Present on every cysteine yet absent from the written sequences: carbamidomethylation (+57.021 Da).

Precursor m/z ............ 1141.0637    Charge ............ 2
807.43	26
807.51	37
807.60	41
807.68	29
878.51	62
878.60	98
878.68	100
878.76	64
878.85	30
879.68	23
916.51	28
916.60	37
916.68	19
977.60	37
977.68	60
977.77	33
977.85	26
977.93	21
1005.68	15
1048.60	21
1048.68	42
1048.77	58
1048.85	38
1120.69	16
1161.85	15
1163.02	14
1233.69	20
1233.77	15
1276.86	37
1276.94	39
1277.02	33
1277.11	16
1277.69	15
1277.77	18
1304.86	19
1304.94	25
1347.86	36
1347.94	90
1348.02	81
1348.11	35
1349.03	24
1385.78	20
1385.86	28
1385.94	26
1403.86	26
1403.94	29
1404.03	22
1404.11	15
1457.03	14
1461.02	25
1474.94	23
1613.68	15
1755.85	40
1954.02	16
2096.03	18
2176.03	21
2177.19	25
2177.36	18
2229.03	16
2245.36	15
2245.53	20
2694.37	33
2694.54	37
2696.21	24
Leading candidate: SGETEDTTIADLAVAFNTGQIK [90%]
PTMs: none
Mass error: +0.3 ppm
Intensity explained: 32%
Residues the ladder does not order: S1-T8, F16-K22
Identified fragments:
y7	807.60
y8	878.68
y9	977.68
y10	1048.77
y11	1161.85
y12	1276.94
y13	1347.94
y14	1461.02
b10	1005.68
b11	1120.69
b12	1233.69
b13	1304.94
b14	1403.94
b15	1474.94
y21-NH3	2177.36
b9-H2O	916.60
b14-H2O	1385.86
b15-H2O	1457.03

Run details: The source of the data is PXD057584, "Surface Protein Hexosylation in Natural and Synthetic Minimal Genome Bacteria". The study's record names Mycoplasmoides genitalium G37 and Mycoplasma mycoides subsp. capri str. GM12. The study tests whether the surface protein hexosylation system, which uses hexoses cleaved from exogenous oligosaccharides, is conserved in minimal-genome mycoplasmas, including the synthetic minimal bacterium JCVI-Syn3A. Membrane-enriched proteins were digested and analysed by LC-MS/MS to find hexosylated peptides and sites. Sample details: strain: JCVI-Syn3A; material: membrane-enriched cell fraction; genotype: synthetic minimal genome; medium: SP4 medium with 3 mg/mL maltose; time: stationary phase; extract: trypsin/Lys-C digest, C18 cleanup. The digesting enzyme was trypsin. Instrument | LTQ Orbitrap Velos Pro. Low-resolution MS/MS; allow 0.5 m/z on fragment masses.